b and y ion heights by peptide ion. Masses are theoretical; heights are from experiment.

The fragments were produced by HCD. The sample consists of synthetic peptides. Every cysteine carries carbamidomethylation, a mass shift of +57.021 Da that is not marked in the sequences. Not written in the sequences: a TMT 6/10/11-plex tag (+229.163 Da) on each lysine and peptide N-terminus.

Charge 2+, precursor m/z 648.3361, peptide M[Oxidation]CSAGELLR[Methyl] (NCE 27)
[
- 189.135 | 1.000 y1+
- 302.219 | 0.030 y2+
- 377.206 | 0.200 b1+
- 415.303 | 0.360 y3+
- 537.236 | 0.050 b2+
- 601.367 | 0.070 y5+
- 624.268 | 0.040 b3+
- 672.404 | 0.080 y6+
- 695.305 | 0.060 b4+
- 759.436 | 0.070 y7+
- 881.369 | 0.240 b6+
- 919.467 | 0.150 y8+
- 994.453 | 0.150 b7+
- 1107.538 | 0.300 b8+
]

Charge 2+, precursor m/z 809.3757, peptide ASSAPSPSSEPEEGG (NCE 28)
[
- 133.061 | 0.020 y2+
- 262.103 | 0.060 y3+
- 301.207 | 0.020 b1+
- 388.239 | 0.020 b2+
- 391.146 | 0.030 y4+
- 475.271 | 0.080 b3+
- 488.199 | 1.000 y5+
- 546.308 | 0.380 b4+
- 617.241 | 0.020 y6+
- 730.393 | 0.460 b6+
- 888.358 | 0.170 y9+
- 914.478 | 0.110 b8+
- 1001.510 | 0.080 b9+
- 1072.443 | 0.060 y11+
- 1130.553 | 0.990 b10+
- 1356.648 | 0.030 b12+
]

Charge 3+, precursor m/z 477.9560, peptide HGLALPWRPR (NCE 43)
[
- 175.119 | 0.380 y1+
- 184.118 | 0.240 b1++
- 212.629 | 0.190 b2++
- 269.171 | 0.170 b3++
- 272.172 | 0.370 y2+
- 304.690 | 0.060 b4++
- 356.206 | 0.280 y5++
- 367.229 | 0.260 b1+
- 424.251 | 1.000 b2+
- 533.319 | 0.080 y9++
- 537.335 | 0.850 b3+
- 608.372 | 0.630 b4+
- 614.352 | 0.080 y4+
- 711.405 | 0.340 y5+
- 721.456 | 0.080 b5+
- 1065.632 | 0.080 y9+
]

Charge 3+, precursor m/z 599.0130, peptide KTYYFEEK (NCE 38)
[
- 294.218 | 0.240 b1++
- 344.742 | 0.540 b2++
- 376.276 | 0.690 y1+
- 426.273 | 1.000 b3++
- 505.318 | 0.580 y2+
- 507.805 | 0.650 b4++
- 581.339 | 0.260 b5++
- 587.428 | 0.160 b1+
- 634.361 | 0.490 y3+
- 645.860 | 0.310 b6++
- 688.476 | 0.070 b2+
- 710.382 | 0.190 b7++
- 781.429 | 0.460 y4+
- 851.539 | 0.090 b3+
- 944.493 | 0.240 y5+
- 1014.602 | 0.080 b4+
- 1107.556 | 0.080 y6+
- 1161.671 | 0.030 b5+
- 1208.604 | 0.110 y7+
- 1290.714 | 0.040 b6+
- 1419.756 | 0.020 b7+
]

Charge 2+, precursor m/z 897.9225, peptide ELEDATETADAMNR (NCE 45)
[
- 175.119 | 0.610 y1+
- 289.162 | 0.080 y2+
- 359.213 | 0.870 b1+
- 420.202 | 0.080 y3+
- 472.297 | 0.290 b2+
- 491.239 | 1.000 y4+
- 601.339 | 0.220 b3+
- 606.266 | 0.040 y5+
- 677.304 | 0.050 y6+
- 716.366 | 0.730 b4+
- 778.351 | 0.090 y7+
- 787.404 | 0.250 b5+
- 888.451 | 0.100 b6+
- 1017.494 | 0.080 b7+
- 1079.479 | 0.110 y10+
]

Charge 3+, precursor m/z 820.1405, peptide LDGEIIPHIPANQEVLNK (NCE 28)
[
- 376.276 | 0.115 y1+
- 458.281 | 0.038 b2+
- 490.319 | 0.115 y2+
- 552.816 | 1.000 b8++
- 603.403 | 0.154 y3+
- 609.358 | 0.500 b9++
- 621.356 | 0.461 y9++
- 677.898 | 0.115 y10++
- 693.403 | 0.038 b11++
- 702.471 | 0.115 y4+
- 757.429 | 0.192 b5+
- 794.954 | 0.192 y12++
- 814.454 | 0.269 b13++
- 831.514 | 0.077 y5+
- 870.513 | 0.577 b6+
- 878.975 | 0.038 b14++
- 928.509 | 0.077 b15++
- 959.572 | 0.077 y6+
- 1104.625 | 0.154 b8+
- 1217.709 | 0.192 b9+
- 1241.705 | 0.808 y9+
]

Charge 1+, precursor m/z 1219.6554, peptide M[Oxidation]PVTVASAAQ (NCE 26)
[
- 377.206 | 0.520 b1+
- 573.327 | 0.340 b3+
- 647.336 | 0.030 y7+
- 674.374 | 0.330 b4+
- 773.443 | 0.710 b5+
- 843.457 | 0.460 y9+
- 844.480 | 0.670 b6+
- 931.512 | 0.440 b7+
- 1002.549 | 0.670 b8+
- 1073.586 | 1.000 b9+
]

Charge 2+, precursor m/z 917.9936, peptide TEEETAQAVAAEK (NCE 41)
[
- 331.218 | 0.510 b1+
- 376.276 | 1.000 y1+
- 460.260 | 0.730 b2+
- 505.318 | 0.460 y2+
- 576.355 | 0.550 y3+
- 589.303 | 0.740 b3+
- 647.393 | 0.650 y4+
- 718.346 | 0.930 b4+
- 746.461 | 0.260 y5+
- 817.498 | 0.250 y6+
- 819.393 | 0.730 b5+
- 890.430 | 0.590 b6+
- 945.557 | 0.090 y7+
- 1016.594 | 0.090 y8+
- 1018.489 | 0.800 b7+
- 1089.526 | 0.530 b8+
- 1117.641 | 0.070 y9+
- 1188.595 | 0.200 b9+
- 1246.684 | 0.020 y10+
- 1259.632 | 0.090 b10+
- 1330.669 | 0.040 b11+
- 1375.727 | 0.020 y11+
- 1459.711 | 0.020 b12+
- 1504.769 | 0.010 y12+
]

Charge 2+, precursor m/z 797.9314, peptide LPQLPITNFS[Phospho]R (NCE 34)
[
- 175.119 | 0.070 y1+
- 343.254 | 1.000 b1+
- 440.307 | 0.020 b2+
- 568.366 | 0.090 b3+
- 681.450 | 0.180 b4+
- 891.586 | 0.050 b6+
- 914.413 | 0.020 y7+
- 992.634 | 0.020 b7+
- 1106.677 | 0.020 b8+
- 1252.609 | 0.030 y10+
]